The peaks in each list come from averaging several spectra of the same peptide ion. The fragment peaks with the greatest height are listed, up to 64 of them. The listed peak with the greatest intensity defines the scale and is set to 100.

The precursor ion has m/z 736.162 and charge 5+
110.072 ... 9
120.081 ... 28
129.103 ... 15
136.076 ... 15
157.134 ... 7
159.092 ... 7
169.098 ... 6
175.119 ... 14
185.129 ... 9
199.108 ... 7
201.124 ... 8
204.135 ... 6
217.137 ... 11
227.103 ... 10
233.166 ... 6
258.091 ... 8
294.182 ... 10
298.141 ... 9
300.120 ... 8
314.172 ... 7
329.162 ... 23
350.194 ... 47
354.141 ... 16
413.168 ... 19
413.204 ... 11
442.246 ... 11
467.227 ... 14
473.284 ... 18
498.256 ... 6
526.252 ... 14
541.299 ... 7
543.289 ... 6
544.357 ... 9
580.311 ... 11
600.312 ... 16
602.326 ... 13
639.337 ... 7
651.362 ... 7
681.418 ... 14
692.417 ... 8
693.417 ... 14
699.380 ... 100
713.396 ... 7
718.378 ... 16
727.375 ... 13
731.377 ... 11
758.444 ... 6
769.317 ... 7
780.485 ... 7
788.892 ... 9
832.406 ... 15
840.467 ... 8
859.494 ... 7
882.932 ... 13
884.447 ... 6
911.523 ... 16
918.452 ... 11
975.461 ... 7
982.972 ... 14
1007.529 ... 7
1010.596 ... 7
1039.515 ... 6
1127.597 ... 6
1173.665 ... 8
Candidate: LAEVTGFPC[+57.0215]VPAEDLIEATSDC[+57.0215]GAYVMVHGALKR
Estimated confidence: 99%
Also possible: none
Molecular formula: C160H254N42O51S3; Calculated mass: 3675.7735 Da; Explained intensity: 39%; Backbone bonds with an ion: 19 of 33; Source protein: Aspartate ammonia-lyase (aspA, P0AC38); Organism: Escherichia coli
Annotation:
immonium H 110.072
immonium F 120.081
immonium Y 136.076
a2 157.134
y1 175.119
b2 185.129
int. PAE 298.141
b3 314.172
int. PAED 413.168
int. PAEDL 526.252
y5 544.357
int. PAEDLI 639.337
y12++ 651.362
y6 681.418
b7 718.378
y13++ 731.377
y7 780.485
y14++ 788.892
y15++ 832.406
y16++ 882.932
y8 911.523
y17++ 918.452
b9 975.461
y18++ 982.972
y9 1010.596
y19++ 1039.515
y10 1173.665

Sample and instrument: Biological source: Escherichia coli. Fragmentation was done with HCD.